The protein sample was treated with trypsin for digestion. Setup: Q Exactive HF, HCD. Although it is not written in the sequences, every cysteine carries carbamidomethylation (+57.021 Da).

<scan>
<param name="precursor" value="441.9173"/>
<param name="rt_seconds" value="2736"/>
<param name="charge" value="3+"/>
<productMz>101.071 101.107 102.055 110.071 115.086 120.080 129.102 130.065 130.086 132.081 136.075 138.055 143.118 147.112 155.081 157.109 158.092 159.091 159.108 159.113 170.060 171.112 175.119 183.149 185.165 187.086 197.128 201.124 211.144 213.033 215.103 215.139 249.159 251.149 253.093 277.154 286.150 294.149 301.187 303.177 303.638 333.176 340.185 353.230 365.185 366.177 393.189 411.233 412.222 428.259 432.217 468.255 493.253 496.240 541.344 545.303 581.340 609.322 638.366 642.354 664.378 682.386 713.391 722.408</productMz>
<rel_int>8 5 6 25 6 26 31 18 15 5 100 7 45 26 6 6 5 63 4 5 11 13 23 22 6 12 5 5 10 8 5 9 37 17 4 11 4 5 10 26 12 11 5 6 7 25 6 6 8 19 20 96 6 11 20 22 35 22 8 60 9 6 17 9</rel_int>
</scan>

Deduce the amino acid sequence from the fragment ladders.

The uncharged mass of the precursor at m/z 441.9173 (3+) is 1322.730 Da.

With water plus a proton (19.018) as the starting point, the y ladder from the C-terminus reads:
y1 175.119: +156.101 = R
y2 303.177: +128.058 = Q
y3 432.217: +129.040 = E
y4 545.303: +113.086 = L/I
y5 642.354: +97.051 = P
Final y -> MH+: 681.38 = a gap of unknown composition

The b series goes from the N-terminus, and its starting value is a proton (1.007):
b? 353.230: +352.223 = a gap of unknown composition
b? 468.255: +115.025 = D
b? 581.340: +113.085 = L/I
b? 682.386: +101.046 = T

Result: <352.223>DLTPLEQR, incomplete where a mass is shown. Leu and Ile weigh the same, so both are written L.

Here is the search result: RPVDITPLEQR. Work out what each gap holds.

RPV accounts for the 352.223 gap (calc. 352.222).
The peptide's calculated mass is 1322.731 Da.

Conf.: very high
Labelled peaks:
175.119  y1 +R
303.177  y2 +Q
432.217  y3 +E
545.303  y4 +L
642.354  y5 +P
353.230  b3 +RPV
468.255  b4 +D
581.340  b5 +I
682.386  b6 +T
157.109  y1-H2O
158.092  y1-NH3
286.150  y2-NH3
664.378  b6-H2O
340.185  internal-PLE
101.071  imm Q
102.055  imm E